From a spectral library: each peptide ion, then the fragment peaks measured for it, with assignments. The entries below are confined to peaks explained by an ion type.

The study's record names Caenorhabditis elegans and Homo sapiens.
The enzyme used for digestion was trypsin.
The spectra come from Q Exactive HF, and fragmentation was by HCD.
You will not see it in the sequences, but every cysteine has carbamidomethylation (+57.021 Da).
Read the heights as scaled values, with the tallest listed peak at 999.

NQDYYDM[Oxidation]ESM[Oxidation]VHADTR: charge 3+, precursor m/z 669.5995
175.118	176	y1
225.096	47	b2-H2O
226.081	241	b2-NH3
243.107	177	b2
251.102	95	internal DY-CO
276.166	999	y2
279.098	61	internal DY
341.105	60	b3-NH3
358.136	96	b3
391.191	67	y3
462.228	145	y4
599.288	258	y5
698.362	98	y6
868.427	95	y8-CH4SO
Match probability: 99%

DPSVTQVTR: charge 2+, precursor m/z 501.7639
70.065	999	P immonium
72.081	239	V immonium
74.060	131	T immonium
84.044	171	Q-NH3 immonium
101.071	196	Q immonium
175.119	153	y1
185.092	338	a2
213.087	154	b2
276.166	76	y2
282.109	299	b3-H2O
300.118	144	b3
375.235	82	y3
604.343	507	y5
703.410	147	y6
790.444	233	y7
Match probability: 99%